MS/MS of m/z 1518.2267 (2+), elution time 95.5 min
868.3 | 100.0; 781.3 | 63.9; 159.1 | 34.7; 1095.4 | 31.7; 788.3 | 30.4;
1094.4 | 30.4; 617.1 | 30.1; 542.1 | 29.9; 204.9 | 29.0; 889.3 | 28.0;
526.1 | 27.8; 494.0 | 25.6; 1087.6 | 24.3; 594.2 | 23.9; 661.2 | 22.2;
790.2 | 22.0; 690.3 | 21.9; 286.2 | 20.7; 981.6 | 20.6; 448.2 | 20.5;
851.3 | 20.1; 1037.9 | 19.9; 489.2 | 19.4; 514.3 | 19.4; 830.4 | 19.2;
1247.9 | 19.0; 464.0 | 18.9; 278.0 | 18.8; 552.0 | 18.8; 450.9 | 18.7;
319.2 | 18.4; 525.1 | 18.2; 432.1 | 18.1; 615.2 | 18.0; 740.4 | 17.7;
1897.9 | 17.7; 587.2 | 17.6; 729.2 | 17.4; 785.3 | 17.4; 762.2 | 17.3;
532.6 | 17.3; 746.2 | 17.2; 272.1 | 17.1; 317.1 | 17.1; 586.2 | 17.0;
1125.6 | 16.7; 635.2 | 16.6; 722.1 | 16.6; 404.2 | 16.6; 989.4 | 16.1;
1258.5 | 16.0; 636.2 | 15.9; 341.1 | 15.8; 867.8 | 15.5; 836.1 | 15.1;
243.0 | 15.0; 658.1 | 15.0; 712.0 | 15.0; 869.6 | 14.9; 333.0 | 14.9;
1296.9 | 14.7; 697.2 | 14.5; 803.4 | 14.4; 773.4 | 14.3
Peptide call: GFGNIDGEYWLGLENIYLLSNQDNYK
Est. probability: 80%
Precursor neutral mass: 3034.439 Da
Marked peaks:
868.3 | 100.0 = y7; 781.3 | 63.9 = y6; 159.1 | 34.7 = imm W; 1095.4 | 31.7 = ?; 788.3 | 30.4 = ?;
1094.4 | 30.4 = y9; 617.1 | 30.1 = ?; 542.1 | 29.9 = ?; 204.9 | 29.0 = b2; 889.3 | 28.0 = ?;
526.1 | 27.8 = ?; 494.0 | 25.6 = ?; 1087.6 | 24.3 = ?; 594.2 | 23.9 = ?; 661.2 | 22.2 = b7;
790.2 | 22.0 = b8; 690.3 | 21.9 = ?; 286.2 | 20.7 = ?; 981.6 | 20.6 = y8; 448.2 | 20.5 = ?;
851.3 | 20.1 = y7-NH3; 1037.9 | 19.9 = ?; 489.2 | 19.4 = b5; 514.3 | 19.4 = ?; 830.4 | 19.2 = ?;
1247.9 | 19.0 = ?; 464.0 | 18.9 = ?; 278.0 | 18.8 = ?; 552.0 | 18.8 = ?; 450.9 | 18.7 = ?;
319.2 | 18.4 = ?; 525.1 | 18.2 = ?; 432.1 | 18.1 = ?; 615.2 | 18.0 = ?; 740.4 | 17.7 = ?;
1897.9 | 17.7 = ?; 587.2 | 17.6 = b6-NH3; 729.2 | 17.4 = ?; 785.3 | 17.4 = ?; 762.2 | 17.3 = a8;
532.6 | 17.3 = ?; 746.2 | 17.2 = ?; 272.1 | 17.1 = ?; 317.1 | 17.1 = ?; 586.2 | 17.0 = b6-H2O;
1125.6 | 16.7 = ?; 635.2 | 16.6 = ?; 722.1 | 16.6 = ?; 404.2 | 16.6 = ?; 989.4 | 16.1 = ?;
1258.5 | 16.0 = ?; 636.2 | 15.9 = ?; 341.1 | 15.8 = ?; 867.8 | 15.5 = ?; 836.1 | 15.1 = ?;
243.0 | 15.0 = ?; 658.1 | 15.0 = ?; 712.0 | 15.0 = ?; 869.6 | 14.9 = ?; 333.0 | 14.9 = ?;
1296.9 | 14.7 = ?; 697.2 | 14.5 = ?; 803.4 | 14.4 = ?; 773.4 | 14.3 = ?

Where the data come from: The digesting enzyme was trypsin. Fragmentation was done with HCD. Fragment m/z values are accurate only to about 0.5.